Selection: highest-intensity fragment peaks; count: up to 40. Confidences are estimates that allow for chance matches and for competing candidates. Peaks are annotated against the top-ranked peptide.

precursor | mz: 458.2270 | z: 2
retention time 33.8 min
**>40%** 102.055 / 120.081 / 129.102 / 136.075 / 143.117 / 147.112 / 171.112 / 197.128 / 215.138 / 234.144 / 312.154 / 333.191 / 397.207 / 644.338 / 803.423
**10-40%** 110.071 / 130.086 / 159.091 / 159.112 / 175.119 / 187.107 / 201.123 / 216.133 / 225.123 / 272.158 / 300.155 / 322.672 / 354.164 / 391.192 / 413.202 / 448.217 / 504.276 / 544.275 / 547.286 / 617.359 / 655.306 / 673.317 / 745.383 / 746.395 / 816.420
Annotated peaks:
| m/z | ion |
|---|---|
| 147.112 | y1 +K |
| 234.144 | y2 +S |
| 397.207 | y3 +Y |
| 544.275 | y4 +F |
| 673.317 | y5 +E |
| 129.102 | y1-18 |
| 130.086 | y1-17 |
| 216.133 | y2-18 |
| 655.306 | y5-18 |
| 225.123 | b2-18 |
| 354.164 | b3-18 |
| 102.055 | a1 |
| 215.138 | a2 |
| 120.081 | imm. F |
| 136.075 | imm. Y |
Best hit: ELEFYSK
Estimated confidence: almost certain
Other possibilities: none in contention
Elemental formula: C43H62N8O14
Calculated monoisotopic mass: 914.4385 Da
Error: +1.0 ppm
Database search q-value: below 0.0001
Protein: 40S ribosomal protein S8 (LOC116305119, A0A6P8IUU3)
Measured neutral mass: 914.439 Da
Order not shown by the fragments: E1-L2
Likely also present: VATPVDWK, 2+, precursor 458.25. Ions: b2 171.112, b3 272.158, y2 333.191, y3 448.217, y4 547.286, y5 644.338, y6 745.383, y7 816.420

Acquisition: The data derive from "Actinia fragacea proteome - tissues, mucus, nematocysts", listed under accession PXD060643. Species sampled: Actinia fragacea. Sample details: material: nematocysts; extract: SDT buffer protein extract, trypsin digest. The digest was prepared with trypsin. Instrument used: Q Exactive HF.